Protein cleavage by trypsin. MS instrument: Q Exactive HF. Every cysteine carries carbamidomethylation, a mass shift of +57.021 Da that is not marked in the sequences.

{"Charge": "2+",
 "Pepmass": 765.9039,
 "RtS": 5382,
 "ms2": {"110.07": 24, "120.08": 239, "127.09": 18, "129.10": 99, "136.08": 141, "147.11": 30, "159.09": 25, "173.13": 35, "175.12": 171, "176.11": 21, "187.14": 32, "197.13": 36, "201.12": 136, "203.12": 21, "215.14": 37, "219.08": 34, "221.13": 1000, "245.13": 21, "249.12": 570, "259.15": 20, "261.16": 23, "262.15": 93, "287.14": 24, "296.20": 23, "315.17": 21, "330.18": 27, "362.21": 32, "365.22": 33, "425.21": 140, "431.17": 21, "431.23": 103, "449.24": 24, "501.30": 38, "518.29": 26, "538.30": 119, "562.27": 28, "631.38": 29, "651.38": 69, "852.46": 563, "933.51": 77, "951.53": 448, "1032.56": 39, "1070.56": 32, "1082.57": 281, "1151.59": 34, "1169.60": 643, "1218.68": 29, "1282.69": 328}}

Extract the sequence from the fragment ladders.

Precursor (2+) at m/z 765.9039: neutral mass 1529.793 Da.

y ladder, read from the C-terminal end, beginning with water plus a proton (19.018):
y1 175.12: +156.10 = R
y2 262.15: +87.03 = S
y3 425.21: +163.06 = Y
y4 538.30: +113.09 = L/I
y5 651.38: +113.08 = L/I
y7 852.46: +201.08 = a gap that could be N + S
y8 951.53: +99.07 = V
y9 1082.57: +131.04 = M
y10 1169.60: +87.03 = S
y11 1282.69: +113.09 = L/I
The last y ion falls 248.11 short of MH+, which corresponds to a gap that could be F + T

The b ions, taken from the N-terminus, build up from a proton (1.007):
b2 249.12: +248.11 = a gap that could be F + T
b3 362.21: +113.09 = L/I
b4 449.24: +87.03 = S

From these steps alone: <248.11>LSMV<201.08>LLYSR. L = Leu or Ile.

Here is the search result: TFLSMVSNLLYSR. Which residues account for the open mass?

The gap of 248.11 is TF, calculated 248.116.
The gap of 201.08 is SN, calculated 201.075.
Whole peptide: calculated 1529.791 Da, measured 1529.793.

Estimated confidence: 0.99
Ion assignments:
175.12	y1
262.15	y2
425.21	y3
538.30	y4
651.38	y5
852.46	y7
951.53	y8
1082.57	y9
1169.60	y10
1282.69	y11
249.12	b2
362.21	b3
449.24	b4
245.13	y2-NH3
1151.59	y10-H2O
431.23	b4-H2O
562.27	b5-H2O
221.13	a2
173.13	int LS-CO
201.12	int LS
219.08	int SM
261.16	int FL
315.17	int SNL
120.08	imm. F
136.08	imm. Y